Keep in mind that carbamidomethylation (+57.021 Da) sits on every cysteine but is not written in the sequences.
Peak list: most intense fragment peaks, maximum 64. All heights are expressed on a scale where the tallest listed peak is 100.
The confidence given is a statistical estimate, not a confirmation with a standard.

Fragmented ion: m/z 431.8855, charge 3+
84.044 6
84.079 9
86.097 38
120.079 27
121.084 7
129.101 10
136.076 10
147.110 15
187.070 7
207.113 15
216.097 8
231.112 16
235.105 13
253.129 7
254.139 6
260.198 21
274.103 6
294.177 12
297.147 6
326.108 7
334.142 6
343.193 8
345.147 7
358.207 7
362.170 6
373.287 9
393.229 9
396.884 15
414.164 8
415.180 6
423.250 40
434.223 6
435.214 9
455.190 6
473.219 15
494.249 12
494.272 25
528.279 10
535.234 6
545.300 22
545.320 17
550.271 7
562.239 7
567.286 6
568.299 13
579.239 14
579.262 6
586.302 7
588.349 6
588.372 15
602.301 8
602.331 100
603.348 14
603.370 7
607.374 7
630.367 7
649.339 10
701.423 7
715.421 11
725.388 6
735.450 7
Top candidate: FSASGELGNGNIK, probability 99%
Bonds covered: 6 of 12
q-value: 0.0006
Source protein: Proliferating cell nuclear antigen (PCNA, P12004)
Neutral mass: 1292.635 Da
Order not fixed by the main ion series: F1-S2, A3-E6, N9-N11
Assignments:
  84.04 immonium E-H2O
  84.08 immonium K-NH3
  86.10 immonium L/I
  120.08 immonium F
  121.08 immonium F M+1
  129.10 y1-H2O
  147.11 y1
  207.11 a2
  216.10 internal ASG
  235.11 b2
  260.20 y2
  274.10 internal SGE
  358.21 y7++
  528.28 y5-NH3
  545.30 y5
  579.24 b6
  602.33 y6
  715.42 y7

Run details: Material from Homo sapiens was analysed. Experimental condition: material: induced pluripotent stem cells; strain: 32R1-P32. Cleavage enzyme: trypsin. Instrument = TripleTOF 5600.